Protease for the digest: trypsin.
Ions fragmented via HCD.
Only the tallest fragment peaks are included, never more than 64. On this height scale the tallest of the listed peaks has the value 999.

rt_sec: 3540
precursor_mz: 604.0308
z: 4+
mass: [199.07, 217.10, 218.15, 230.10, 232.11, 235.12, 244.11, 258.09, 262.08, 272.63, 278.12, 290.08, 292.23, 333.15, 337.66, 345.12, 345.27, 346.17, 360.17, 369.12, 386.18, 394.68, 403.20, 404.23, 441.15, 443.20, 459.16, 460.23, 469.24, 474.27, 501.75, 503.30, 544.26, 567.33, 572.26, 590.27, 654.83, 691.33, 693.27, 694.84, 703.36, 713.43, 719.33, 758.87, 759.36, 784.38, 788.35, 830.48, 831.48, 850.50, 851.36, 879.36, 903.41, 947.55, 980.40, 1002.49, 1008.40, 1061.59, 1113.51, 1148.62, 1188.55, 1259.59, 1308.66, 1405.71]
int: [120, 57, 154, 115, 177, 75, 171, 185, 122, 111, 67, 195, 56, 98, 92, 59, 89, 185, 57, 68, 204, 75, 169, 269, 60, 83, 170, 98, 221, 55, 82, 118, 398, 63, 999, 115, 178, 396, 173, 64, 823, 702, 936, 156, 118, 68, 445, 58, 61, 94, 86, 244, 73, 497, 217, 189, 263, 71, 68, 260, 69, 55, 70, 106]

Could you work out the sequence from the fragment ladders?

The precursor m/z of 604.0308 at charge 4+ translates to a neutral mass of 2412.094 Da.

Here is the y series, read from the C-terminus and starting from water plus a proton (19.018):
y2 218.15: +199.13 = a gap consistent with A + K
y3 404.23: +186.08 = W
y4 503.30: +99.07 = V
y6 713.43: +210.13 = a gap consistent with L/I + P
y7 850.50: +137.07 = H
y8 947.55: +97.05 = P
y9 1061.59: +114.04 = N
y10 1148.62: +87.03 = S
y11 1308.66: +160.04 = C(+57.02)
y12 1405.71: +97.05 = P
Step from the final y ion to the whole peptide (MH+): 1007.39 = an unresolved gap

Beginning at a proton (1.007), read the b ions from the N-terminus:
b? 386.18: +385.17 = an unresolved gap
b? 572.26: +186.08 = W
b? 719.33: +147.07 = F
b? 879.36: +160.03 = C(+57.02)
b? 1008.40: +129.04 = E

These singly charged ions give only part of the sequence: [385.17 Da]WFC[Carbamidomethyl]EPC[Carbamidomethyl]SNPH[210.13 Da]VW[199.13 Da].

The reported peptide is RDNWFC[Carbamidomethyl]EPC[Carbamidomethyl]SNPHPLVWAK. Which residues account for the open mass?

- RDN: calculated 385.171, observed 385.17
- PL: calculated 210.137, observed 210.13
- AK: calculated 199.132, observed 199.13
The whole peptide comes to 2412.089 Da, against 2412.094 measured.

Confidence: near certain
Interpreted peaks: y2 (218.15); y3 (404.23); y4 (503.30); y6 (713.43); y7 (850.50); y8 (947.55); y8(2+) (474.27); y9 (1061.59); y10 (1148.62); y11 (1308.66); y11(2+) (654.83); y12 (1405.71); y12(2+) (703.36); y12(3+) (469.24); b3 (386.18); b4 (572.26); b5 (719.33); b5(2+) (360.17); b6 (879.36); b7 (1008.40); y12-NH3(2+) (694.84); y13-H2O(2+) (758.87); y13-NH3(2+) (759.36); b4-NH3(2+) (278.12); a4 (544.26); a5 (691.33); a6 (851.36); a7 (980.40); int PC[Carbamidomethyl]-CO (230.10); int PH (235.12); int PC[Carbamidomethyl] (258.09); int C[Carbamidomethyl]E-CO (262.08); int C[Carbamidomethyl]E (290.08); int PC[Carbamidomethyl]S (345.12); int PC[Carbamidomethyl]SN (459.16); int PLVWA (567.33)